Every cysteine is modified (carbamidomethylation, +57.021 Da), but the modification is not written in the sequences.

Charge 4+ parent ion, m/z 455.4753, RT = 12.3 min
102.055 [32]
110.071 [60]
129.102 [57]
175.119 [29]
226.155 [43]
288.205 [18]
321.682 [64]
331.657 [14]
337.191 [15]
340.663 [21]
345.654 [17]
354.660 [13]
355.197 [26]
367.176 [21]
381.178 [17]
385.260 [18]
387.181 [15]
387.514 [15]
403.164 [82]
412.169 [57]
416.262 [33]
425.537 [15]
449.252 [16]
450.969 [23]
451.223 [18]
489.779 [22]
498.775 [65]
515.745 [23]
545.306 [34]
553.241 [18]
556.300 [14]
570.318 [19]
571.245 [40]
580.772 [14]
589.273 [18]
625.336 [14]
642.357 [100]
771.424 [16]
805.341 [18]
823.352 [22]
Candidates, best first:
#1 (+42.01)-RGEEGHDPKEPEQLR: 99%
Elemental formula: C75H119N25O28; Matched intensity: 76%; Bonds covered: 8 of 14; Organism: Homo sapiens; Measured neutral mass: 1817.872 Da
Peak assignments:
102.055 [32] [immonium E]
110.071 [60] [immonium H]
129.102 [57] [unassigned]
175.119 [29] [y1]
226.155 [43] [int(PK)]
288.205 [18] [y2]
321.682 [64] [y5^2]
331.657 [14] [unassigned]
337.191 [15] [unassigned]
340.663 [21] [unassigned]
345.654 [17] [b6-H2O^2]
354.660 [13] [b6^2]
355.197 [26] [int(PKE)]
367.176 [21] [b3-H2O]
381.178 [17] [unassigned]
385.260 [18] [unassigned]
387.181 [15] [unassigned]
387.514 [15] [unassigned]
403.164 [82] [b7-H2O^2]
412.169 [57] [b7^2]
416.262 [33] [y3]
425.537 [15] [b11^3]
449.252 [16] [unassigned]
450.969 [23] [precursor-H2O^4]
451.223 [18] [precursor-NH3^4]
489.779 [22] [y8-H2O^2]
498.775 [65] [y8^2]
515.745 [23] [b9-H2O^2]
545.306 [34] [y4]
553.241 [18] [b5-H2O]
556.300 [14] [y9^2]
570.318 [19] [unassigned]
571.245 [40] [b5]
580.772 [14] [unassigned]
589.273 [18] [b10^2]
625.336 [14] [y5-NH3]
642.357 [100] [y5]
771.424 [16] [unassigned]
805.341 [18] [unassigned]
823.352 [22] [unassigned]

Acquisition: The analysed material came from Homo sapiens. Enzyme used for proteolysis: trypsin. The fragments were produced by HCD.